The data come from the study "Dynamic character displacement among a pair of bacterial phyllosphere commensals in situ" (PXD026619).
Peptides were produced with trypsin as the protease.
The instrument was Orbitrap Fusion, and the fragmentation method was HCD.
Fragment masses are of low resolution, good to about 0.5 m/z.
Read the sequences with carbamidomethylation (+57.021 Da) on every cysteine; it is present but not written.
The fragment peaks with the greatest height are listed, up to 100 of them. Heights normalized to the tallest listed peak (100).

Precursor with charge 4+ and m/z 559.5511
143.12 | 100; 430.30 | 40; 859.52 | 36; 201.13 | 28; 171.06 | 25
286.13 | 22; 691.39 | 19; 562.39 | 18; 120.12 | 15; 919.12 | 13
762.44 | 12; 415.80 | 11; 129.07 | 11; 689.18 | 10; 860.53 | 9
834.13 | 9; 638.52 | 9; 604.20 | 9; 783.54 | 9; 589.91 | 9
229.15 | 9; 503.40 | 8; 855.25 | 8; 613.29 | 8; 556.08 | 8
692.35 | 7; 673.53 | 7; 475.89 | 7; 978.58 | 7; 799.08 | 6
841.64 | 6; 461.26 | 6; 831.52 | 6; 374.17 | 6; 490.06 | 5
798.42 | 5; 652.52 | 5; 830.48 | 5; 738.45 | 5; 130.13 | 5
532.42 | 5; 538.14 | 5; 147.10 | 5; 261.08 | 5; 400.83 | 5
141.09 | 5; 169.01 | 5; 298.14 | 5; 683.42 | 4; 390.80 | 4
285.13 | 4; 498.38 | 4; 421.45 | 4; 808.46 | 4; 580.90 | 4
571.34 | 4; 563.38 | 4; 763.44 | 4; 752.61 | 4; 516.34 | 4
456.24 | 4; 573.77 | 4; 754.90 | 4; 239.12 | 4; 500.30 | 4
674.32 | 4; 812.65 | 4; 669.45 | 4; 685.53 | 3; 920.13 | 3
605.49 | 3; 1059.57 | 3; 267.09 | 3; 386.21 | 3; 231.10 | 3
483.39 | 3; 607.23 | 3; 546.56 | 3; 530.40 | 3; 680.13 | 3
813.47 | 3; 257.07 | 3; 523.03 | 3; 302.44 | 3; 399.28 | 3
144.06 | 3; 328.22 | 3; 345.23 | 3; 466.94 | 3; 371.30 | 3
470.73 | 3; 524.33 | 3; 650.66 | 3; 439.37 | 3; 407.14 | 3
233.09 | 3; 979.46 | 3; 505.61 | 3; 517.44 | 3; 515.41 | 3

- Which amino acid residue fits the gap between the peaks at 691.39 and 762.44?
  Gap 71.05: alanine (A), residue mass 71.04.

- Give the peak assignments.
  147.10 -> y1, 461.26 -> y5, 562.39 -> y6, 691.39 -> y7, 762.44 -> y8, 859.52 -> y9, 430.30 -> y9++, 783.54 -> y14++, 834.13 -> y15++, 919.12 -> y17++, 171.06 -> b2, 286.13 -> b3, 399.28 -> b4, 456.24 -> b5, 129.07 -> y1-H2O, 143.12 -> a2, 689.18 -> b12++ or y19+++, 120.12 -> imm F, 563.38 -> y6 iso1, 692.35 -> y7 iso1, 763.44 -> y8 iso1, 860.53 -> y9 iso1

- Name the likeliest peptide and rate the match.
  GLDLGLTHFKFFPAETSGGLK
Posterior probability: 99%